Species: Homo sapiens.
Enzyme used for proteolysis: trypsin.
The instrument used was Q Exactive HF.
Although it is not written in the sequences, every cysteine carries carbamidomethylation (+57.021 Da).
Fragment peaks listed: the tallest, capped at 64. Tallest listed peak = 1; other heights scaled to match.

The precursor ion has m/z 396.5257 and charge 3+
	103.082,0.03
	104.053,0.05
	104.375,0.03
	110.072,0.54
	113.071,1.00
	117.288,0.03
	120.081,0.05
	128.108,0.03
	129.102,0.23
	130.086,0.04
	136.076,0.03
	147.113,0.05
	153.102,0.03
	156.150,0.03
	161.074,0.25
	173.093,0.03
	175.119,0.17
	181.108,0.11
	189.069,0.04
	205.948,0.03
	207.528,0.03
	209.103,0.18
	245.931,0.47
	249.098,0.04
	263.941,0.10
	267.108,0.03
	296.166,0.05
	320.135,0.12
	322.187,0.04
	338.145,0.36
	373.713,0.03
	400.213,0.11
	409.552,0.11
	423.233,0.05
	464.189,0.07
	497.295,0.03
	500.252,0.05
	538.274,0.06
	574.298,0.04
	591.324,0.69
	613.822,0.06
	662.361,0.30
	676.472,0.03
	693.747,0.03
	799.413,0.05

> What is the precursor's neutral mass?
That works out to 1186.555 Da: (m/z − 1.00728) × 3.

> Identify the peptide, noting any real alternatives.
  GMAEHAPATFR	0.99

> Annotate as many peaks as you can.
591.324 y5 | 110.072 immonium H | 338.145 int. AEH | 662.361 y6 | 161.074 a2 | 209.103 int. HA | 175.119 y1 | 320.135 int. AEH-H2O | 181.108 int. HA-CO | 400.213 y7^2 | 799.413 y7 | 296.166 y5^2 | 104.053 immonium M | 120.081 immonium F | 423.233 y3 | 500.252 y9^2 | 574.298 y5-NH3 | 249.098 int. EH-H2O | 189.069 b2 | 322.187 y2 | 267.108 int. EH | 173.093 int. AT